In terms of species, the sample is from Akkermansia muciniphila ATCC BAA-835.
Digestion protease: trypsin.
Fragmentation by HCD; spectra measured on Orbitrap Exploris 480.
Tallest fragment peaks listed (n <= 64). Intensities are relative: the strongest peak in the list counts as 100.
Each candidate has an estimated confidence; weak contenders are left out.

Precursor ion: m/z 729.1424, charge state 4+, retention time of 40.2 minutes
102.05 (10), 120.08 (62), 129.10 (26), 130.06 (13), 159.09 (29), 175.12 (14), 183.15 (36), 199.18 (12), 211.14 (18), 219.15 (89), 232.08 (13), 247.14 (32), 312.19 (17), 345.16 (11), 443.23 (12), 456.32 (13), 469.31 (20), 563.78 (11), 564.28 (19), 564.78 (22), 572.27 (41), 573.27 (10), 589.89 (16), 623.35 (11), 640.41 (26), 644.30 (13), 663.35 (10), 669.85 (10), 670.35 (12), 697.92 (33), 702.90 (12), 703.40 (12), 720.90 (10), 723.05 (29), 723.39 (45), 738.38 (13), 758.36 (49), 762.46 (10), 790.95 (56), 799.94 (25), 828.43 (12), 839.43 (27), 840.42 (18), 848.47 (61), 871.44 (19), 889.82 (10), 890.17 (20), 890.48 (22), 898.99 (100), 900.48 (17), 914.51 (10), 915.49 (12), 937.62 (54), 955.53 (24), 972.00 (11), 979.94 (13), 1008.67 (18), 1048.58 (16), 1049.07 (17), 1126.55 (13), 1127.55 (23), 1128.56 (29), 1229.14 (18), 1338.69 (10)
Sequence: FVPITMEWLTDGEDTGLAPGKKAPVLK
Est. probability: 0.99
Other candidates: none
Theoretical neutral mass: 2912.5358 Da
Error: +1.6 ppm
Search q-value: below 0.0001
Taxon: Akkermansia muciniphila
Precursor neutral mass: 2912.540 Da
Fragment ions: y4 (456.32) | y9 (937.62) | y9^2 (469.31) | y10 (1008.67) | y12^2 (589.89) | y13^2 (640.41) | y14^2 (697.92) | y16^2 (790.95) | y17^2 (848.47) | y18^2 (898.99) | y19^2 (955.53) | y20^2 (1048.58) | y23^2 (1229.14) | b2 (247.14) | y1-H2O (129.10) | y18-NH3^2 (890.48) | a2 (219.15) | int PI-CO (183.15) | int PI (211.14) | int PIT (312.19) | int PITM (443.23) | int PITME (572.27) | int PITMEW (758.36) | imm E (102.05) | imm F (120.08) | imm W (159.09)